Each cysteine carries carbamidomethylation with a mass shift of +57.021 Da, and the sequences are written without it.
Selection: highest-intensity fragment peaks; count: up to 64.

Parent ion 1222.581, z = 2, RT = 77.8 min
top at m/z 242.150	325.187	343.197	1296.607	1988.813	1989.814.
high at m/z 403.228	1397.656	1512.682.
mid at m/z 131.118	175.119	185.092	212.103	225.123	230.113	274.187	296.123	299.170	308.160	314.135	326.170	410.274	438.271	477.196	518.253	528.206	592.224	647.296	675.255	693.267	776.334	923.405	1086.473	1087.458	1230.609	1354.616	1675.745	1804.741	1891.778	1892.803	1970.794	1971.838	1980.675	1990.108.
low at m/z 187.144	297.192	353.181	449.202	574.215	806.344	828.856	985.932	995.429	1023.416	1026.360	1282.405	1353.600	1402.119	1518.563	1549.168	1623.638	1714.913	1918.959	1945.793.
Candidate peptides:
  IQTLPSEYDTPLYFEEDEVR (0.99)
Modifications: none; Protein match: Actin-histidine N-methyltransferase (SETD3, Q86TU7); Taxon: Homo sapiens
Peak labels: y1 = 175.119, internal-PS = 185.092, internal-QT-H2O = 212.103, b2-NH3 = 225.123, internal-QT = 230.113, b2 = 242.150, y2 = 274.187, internal-PSE-H2O = 296.123, internal-PSE = 314.135, b3-H2O = 325.187, b3-NH3 = 326.170, b3 = 343.197, y3 = 403.228, b4-H2O = 438.271, internal-PSEY = 477.196, y4 = 518.253, internal-PSEYD = 592.224, y5 = 647.296, internal-PSEYDT = 693.267, y6 = 776.334, y7 = 923.405, y16-H2O++ = 985.932, y8 = 1086.473, y10 = 1296.607, y11 = 1397.656, y12 = 1512.682, y13 = 1675.745, y16-NH3 = 1971.838

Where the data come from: The sample material stems from Homo sapiens. Sample conditions: clinical group: histologically normal; time: adult; material: retina; extract: basic reversed-phase peptide fractionation; method: basic reversed-phase fractionation, LTQ Orbitrap Elite; fraction: 04. Precursor fragmentation: HCD.